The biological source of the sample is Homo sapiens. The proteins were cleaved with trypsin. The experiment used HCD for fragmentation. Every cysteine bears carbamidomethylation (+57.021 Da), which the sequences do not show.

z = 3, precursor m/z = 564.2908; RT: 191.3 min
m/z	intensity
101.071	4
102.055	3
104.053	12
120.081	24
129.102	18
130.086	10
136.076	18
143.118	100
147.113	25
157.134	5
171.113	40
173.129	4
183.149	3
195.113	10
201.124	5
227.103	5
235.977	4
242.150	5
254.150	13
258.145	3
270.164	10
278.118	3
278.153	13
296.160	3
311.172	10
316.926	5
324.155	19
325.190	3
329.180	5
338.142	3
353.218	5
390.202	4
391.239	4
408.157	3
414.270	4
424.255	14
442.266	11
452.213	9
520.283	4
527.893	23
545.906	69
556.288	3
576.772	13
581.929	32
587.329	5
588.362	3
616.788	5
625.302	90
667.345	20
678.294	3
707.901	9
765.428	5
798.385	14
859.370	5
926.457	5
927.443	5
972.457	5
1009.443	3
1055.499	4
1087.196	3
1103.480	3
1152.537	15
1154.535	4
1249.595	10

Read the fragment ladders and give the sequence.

The precursor ion (m/z 564.2908, charge 3+) has a neutral mass of 1689.851 Da.

y series read C-terminus first; origin at water plus a proton (19.018):
y1 147.113: +128.095 = K
y2 278.153: +131.040 = M
y3 391.239: +113.086 = L/I
y4 520.283: +129.044 = E
y5 667.345: +147.062 = F
y6 798.385: +131.040 = M
y7 926.457: +128.072 = Q
y8 1055.499: +129.042 = E
y9 1152.537: +97.038 = P
y10 1249.595: +97.058 = P
Intact peptide (MH+) less the final y ion: 441.26 = a gap, left open

The b series goes from the N-terminus, and its starting value is a proton (1.007):
b2 171.113: +170.106 = maybe A + V, or G + L/I; order not shown
b3 242.150: +71.037 = A
b4 329.180: +87.030 = S
b5 442.266: +113.086 = L/I
b 765.428: +323.162 = a gap, left open

That gives <gap 170.106>ASLPPEQMFELMK; these steps do not settle the rest. Leu and Ile weigh the same, so both are written L.

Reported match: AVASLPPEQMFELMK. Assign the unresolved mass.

Gap 170.106 -> AV (170.106)
Peptide mass: 1689.847 Da (calculated).

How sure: 99%
Marked peaks:
  147.113 y1
  278.153 y2
  391.239 y3
  520.283 y4
  667.345 y5
  798.385 y6
  926.457 y7
  1055.499 y8
  1152.537 y9
  576.772 y9++
  1249.595 y10
  625.302 y10++
  171.113 b2
  242.150 b3
  329.180 b4
  442.266 b5
  765.428 b8
  129.102 y1-H2O
  130.086 y1-NH3
  616.788 y10-NH3++
  311.172 b4-H2O
  424.255 b5-H2O
  1154.535 b11-NH3
  143.118 a2
  414.270 a5
  173.129 int SL-CO
  195.113 int PP
  201.124 int SL
  227.103 int PE
  258.145 int VAS
  324.155 int PPE
  390.202 int FEL
  408.157 int MFE
  452.213 int PPEQ
  101.071 imm(Q)
  102.055 imm(E)
  104.053 imm(M)
  120.081 imm(F)